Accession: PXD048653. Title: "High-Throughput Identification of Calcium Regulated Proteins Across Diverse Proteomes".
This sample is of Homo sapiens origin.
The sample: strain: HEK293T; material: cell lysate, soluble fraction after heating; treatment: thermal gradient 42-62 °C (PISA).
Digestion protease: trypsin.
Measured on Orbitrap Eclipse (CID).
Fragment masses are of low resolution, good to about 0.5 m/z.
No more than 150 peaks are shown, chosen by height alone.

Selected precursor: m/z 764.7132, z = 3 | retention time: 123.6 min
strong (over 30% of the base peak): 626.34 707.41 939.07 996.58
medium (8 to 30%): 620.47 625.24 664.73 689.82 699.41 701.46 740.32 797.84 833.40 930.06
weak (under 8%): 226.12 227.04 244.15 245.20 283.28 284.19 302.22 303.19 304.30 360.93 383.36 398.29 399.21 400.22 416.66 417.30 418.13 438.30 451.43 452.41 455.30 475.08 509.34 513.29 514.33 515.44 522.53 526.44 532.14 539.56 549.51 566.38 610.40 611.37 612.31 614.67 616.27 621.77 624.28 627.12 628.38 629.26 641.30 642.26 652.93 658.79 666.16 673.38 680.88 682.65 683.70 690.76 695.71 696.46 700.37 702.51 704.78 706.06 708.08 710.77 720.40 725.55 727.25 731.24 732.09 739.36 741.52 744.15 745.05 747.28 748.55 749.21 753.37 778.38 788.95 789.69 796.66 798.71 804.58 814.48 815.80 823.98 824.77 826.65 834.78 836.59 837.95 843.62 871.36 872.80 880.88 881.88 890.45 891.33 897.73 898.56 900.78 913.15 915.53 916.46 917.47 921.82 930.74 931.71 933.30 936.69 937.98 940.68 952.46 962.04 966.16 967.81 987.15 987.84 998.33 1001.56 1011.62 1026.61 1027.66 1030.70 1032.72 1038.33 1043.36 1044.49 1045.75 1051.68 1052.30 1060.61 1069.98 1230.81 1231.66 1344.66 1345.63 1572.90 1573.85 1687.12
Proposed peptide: (+42.01)-MQDPNADTEWNDILRK(+304.21)
Chance of being right: 99%
Molecular formula: C92[13C]7H155N25[15N]2O33S; Precursor mass error: +0.0 ppm; Share of listed intensity explained: 48%; Protein: Phosducin-like protein 3 (PDCL3, Q9H2J4); Location: 1-16; Protein's organism: Homo sapiens; Measured neutral mass: 2291.118 Da
Fragment matches: 302.22 b2 | 417.30 b3 | 418.13 b3 13C | 475.08 y5^2 | 620.47 y13-H2O^3 or y13-NH3^3 | 625.24 y7^2 | 626.34 y13^3 | 664.73 y14^3 | 689.82 y8^2 | 699.41 b6 | 700.37 b6 13C | 701.46 y15-H2O^3 or y15-NH3^3 | 707.41 y15^3 | 740.32 y9^2 | 797.84 y10^2 | 833.40 y11^2 or y4 | 890.45 y12^2 | 930.74 y5-H2O | 931.71 y5-H2O 13C